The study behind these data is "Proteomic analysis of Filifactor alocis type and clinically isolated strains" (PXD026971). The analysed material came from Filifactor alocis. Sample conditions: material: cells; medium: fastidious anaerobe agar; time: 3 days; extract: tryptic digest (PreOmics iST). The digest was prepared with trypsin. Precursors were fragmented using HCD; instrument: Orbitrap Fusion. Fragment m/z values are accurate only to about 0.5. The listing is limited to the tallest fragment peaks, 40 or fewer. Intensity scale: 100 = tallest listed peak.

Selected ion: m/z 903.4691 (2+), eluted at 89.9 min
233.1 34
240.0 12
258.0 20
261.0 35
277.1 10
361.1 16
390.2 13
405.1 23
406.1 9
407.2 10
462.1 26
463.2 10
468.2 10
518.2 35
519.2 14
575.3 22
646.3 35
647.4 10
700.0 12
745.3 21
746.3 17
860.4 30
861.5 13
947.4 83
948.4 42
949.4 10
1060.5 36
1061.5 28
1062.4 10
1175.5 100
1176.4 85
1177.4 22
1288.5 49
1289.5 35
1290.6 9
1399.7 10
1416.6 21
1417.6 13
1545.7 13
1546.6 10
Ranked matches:
  IFEQIDLSDVALTGER, 99%
Explained intensity: 85%
Bonds covered: 12 of 15
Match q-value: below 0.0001
Measured neutral mass: 1804.924 Da
Order not fixed by the main ion series: I1-F2, G14-R16
Annotation: 1175.5 -> y11; 1176.4 -> y11 13C; 947.4 -> y9; 1288.5 -> y12; 948.4 -> y9 13C; 1060.5 -> y10; 1289.5 -> y12 13C; 261.0 -> b2; 646.3 -> y6; 518.2 -> b4; 233.1 -> a2; 860.4 -> y8; 1061.5 -> y10 13C; 462.1 -> y4; 575.3 -> y5; 1416.6 -> y13; 745.3 -> y7; 746.3 -> b6; 361.1 -> y3; 519.2 -> b4 13C; 1417.6 -> y13 13C; 1545.7 -> y14; 861.5 -> y8 13C; 390.2 -> b3; 700.0 -> y13-H2O++; 647.4 -> y6 13C; 1546.6 -> y14 13C; 463.2 -> y4 13C